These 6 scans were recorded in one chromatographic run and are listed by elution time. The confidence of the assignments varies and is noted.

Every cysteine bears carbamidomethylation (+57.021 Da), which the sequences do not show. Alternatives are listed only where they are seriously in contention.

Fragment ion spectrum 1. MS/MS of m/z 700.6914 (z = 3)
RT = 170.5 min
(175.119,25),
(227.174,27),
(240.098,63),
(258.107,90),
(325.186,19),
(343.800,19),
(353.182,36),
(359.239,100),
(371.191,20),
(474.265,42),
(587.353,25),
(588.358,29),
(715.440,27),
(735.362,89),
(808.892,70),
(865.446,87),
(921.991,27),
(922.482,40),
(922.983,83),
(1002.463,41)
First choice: EQIIFPEIDYDKIDALR with a sodium ion in place of a proton (+21.982 Da); the site is not settled, probability 90%
Observed mass: 2099.052 Da
Fragment matches: [(175.119, "y1"), (227.174, "int(II)"), (240.098, "b2-H2O"), (258.107, "b2"), (353.182, "b3-H2O"), (359.239, "y3"), (371.191, "b3"), (474.265, "y4"), (587.353, "y5"), (715.440, "y6"), (735.362, "y12++"), (808.892, "y13++"), (865.446, "y14++"), (921.991, "y15++")]

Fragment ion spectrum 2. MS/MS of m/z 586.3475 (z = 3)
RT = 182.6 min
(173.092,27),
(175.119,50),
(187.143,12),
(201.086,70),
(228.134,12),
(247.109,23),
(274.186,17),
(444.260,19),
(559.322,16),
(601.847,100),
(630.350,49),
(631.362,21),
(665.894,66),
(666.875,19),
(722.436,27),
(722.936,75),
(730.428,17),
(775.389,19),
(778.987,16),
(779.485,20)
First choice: unknown
Observed mass: 1756.021 Da

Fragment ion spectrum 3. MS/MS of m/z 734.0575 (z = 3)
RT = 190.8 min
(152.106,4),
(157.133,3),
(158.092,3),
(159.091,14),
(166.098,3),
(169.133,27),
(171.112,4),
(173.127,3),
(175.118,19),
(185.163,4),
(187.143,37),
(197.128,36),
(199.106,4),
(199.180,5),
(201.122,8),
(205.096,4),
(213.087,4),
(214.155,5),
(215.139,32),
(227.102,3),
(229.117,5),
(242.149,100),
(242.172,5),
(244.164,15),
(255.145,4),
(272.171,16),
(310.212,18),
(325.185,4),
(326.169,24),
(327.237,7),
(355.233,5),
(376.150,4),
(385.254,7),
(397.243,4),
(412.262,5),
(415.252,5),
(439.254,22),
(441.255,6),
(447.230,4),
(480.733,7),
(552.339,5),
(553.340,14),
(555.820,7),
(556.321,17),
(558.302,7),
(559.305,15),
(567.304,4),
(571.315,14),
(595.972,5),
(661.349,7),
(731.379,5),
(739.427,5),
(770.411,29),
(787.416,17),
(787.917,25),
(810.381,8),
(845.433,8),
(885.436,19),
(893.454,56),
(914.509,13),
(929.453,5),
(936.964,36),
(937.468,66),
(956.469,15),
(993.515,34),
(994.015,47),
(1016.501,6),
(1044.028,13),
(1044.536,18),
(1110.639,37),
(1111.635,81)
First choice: LTISPDLLQQLADAQGELPR and a sodium ion in place of a proton (+21.982 Da), position not fixed by the fragments, probability 90%
Observed mass: 2199.151 Da
Fragment matches: [(158.092, "y1-NH3"), (175.118, "y1"), (187.143, "a2"), (197.128, "b2-H2O"), (215.139, "b2"), (255.145, "y2-NH3"), (272.171, "y2"), (310.212, "b3-H2O"), (355.233, "int(LLQ)"), (385.254, "y3"), (397.243, "b4-H2O"), (415.252, "b4"), (571.315, "y5"), (770.411, "y7"), (885.436, "y8"), (893.454, "y16++"), (936.964, "y17++"), (937.468, "y17++ 13C"), (956.469, "y9"), (993.515, "y18++"), (994.015, "y18++ 13C"), (1044.028, "y19++"), (1044.536, "y19++ 13C")]

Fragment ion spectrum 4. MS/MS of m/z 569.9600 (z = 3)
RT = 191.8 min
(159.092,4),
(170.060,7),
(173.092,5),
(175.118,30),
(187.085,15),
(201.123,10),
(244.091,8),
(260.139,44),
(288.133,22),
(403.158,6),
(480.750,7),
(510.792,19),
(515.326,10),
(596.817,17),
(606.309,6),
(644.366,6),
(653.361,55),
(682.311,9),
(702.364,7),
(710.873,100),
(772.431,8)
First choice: TWDLGDIIGAEGVLAR and a sodium ion in place of a proton (+21.982 Da), position not fixed by the fragments, probability 40% / anything else, probability 60%
Observed mass: 1706.858 Da
Fragment matches: [(159.092, "immonium W"), (175.118, "y1"), (260.139, "a2"), (288.133, "b2"), (403.158, "b3"), (515.326, "y5"), (596.817, "y12++"), (644.366, "y6"), (653.361, "y13++"), (702.364, "y14-NH3++"), (710.873, "y14++"), (772.431, "y8")]

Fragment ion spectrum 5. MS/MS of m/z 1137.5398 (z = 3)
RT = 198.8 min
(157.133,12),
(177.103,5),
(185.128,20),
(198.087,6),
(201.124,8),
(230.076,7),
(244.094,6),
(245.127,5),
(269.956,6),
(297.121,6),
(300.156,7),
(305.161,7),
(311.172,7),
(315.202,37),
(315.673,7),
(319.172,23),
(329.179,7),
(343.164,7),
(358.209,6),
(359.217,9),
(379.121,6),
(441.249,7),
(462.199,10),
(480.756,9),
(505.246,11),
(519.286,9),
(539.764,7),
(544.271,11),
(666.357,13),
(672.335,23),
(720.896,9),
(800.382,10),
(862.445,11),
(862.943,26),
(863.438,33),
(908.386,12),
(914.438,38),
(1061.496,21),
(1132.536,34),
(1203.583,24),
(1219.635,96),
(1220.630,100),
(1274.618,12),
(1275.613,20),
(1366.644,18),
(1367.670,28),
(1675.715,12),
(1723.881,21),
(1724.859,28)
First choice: AGGFEPEGYTLYSYASIQSLAAAFNGAGANDPAK isolated at M+2, probability 90%
PTMs: none | Cleavages seen: 11 of 33 | Observed mass: 3409.598 Da (M+2 peak) | Order taken from the database: A1-E5, P6-Y9, T10-L20, G26-A27, G28-A29, N30-D31, P32-K34
Fragment matches: [(201.124, "y2-NH3"), (315.202, "y3"), (462.199, "b5"), (544.271, "y5"), (672.335, "y7"), (800.382, "y9"), (908.386, "b9"), (914.438, "y10"), (1061.496, "y11"), (1132.536, "y12"), (1203.583, "y13"), (1274.618, "y14"), (1275.613, "y14 13C"), (1675.715, "b16-H2O")]

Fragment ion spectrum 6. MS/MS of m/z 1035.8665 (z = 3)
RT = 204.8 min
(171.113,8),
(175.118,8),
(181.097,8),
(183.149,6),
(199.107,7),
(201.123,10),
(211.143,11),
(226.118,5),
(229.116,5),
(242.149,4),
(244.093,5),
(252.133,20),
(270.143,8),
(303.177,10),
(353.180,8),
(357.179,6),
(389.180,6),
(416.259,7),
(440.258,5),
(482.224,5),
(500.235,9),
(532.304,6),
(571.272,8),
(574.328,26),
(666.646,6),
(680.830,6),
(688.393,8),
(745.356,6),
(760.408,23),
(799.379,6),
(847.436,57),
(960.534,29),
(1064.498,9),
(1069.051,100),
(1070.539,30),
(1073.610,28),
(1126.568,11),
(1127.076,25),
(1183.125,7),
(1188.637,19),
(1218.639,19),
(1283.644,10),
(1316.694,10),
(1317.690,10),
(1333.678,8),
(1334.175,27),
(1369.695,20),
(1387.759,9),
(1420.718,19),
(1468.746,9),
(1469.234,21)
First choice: GLPTATEALDPISPQYLQDLISWSAIGAR + a sodium ion in place of a proton (+21.982 Da) (site open), probability 90%
Observed mass: 3104.578 Da
Fragment matches: [(171.113, "b2"), (175.118, "y1"), (242.149, "int(AIG)"), (252.133, "int(PTA-H2O)"), (270.143, "int(PTA)"), (303.177, "y3"), (357.179, "int(LQD)"), (389.180, "int(PQY)"), (416.259, "y4"), (440.258, "b5"), (500.235, "int(PTATE)"), (571.272, "int(PTATEA)"), (574.328, "y6"), (745.356, "int(PQYLQD)"), (760.408, "y7"), (847.436, "y8"), (960.534, "y9"), (1073.610, "y10"), (1126.568, "y20++"), (1127.076, "y20++ 13C"), (1183.125, "y21++"), (1188.637, "y11"), (1218.639, "y22++"), (1316.694, "y12"), (1317.690, "y12 13C"), (1333.678, "y24++")]

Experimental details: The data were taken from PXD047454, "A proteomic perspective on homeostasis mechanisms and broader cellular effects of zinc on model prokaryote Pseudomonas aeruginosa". Source species: Pseudomonas aeruginosa PAO1. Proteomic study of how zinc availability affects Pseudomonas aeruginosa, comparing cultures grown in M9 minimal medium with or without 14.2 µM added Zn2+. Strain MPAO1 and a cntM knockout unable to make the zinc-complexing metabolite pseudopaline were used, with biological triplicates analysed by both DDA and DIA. Sample details: material: cells; medium: M9 minimal medium; time: 16 h (mid-log phase). Cleaved with trypsin. MS instrument: Q Exactive.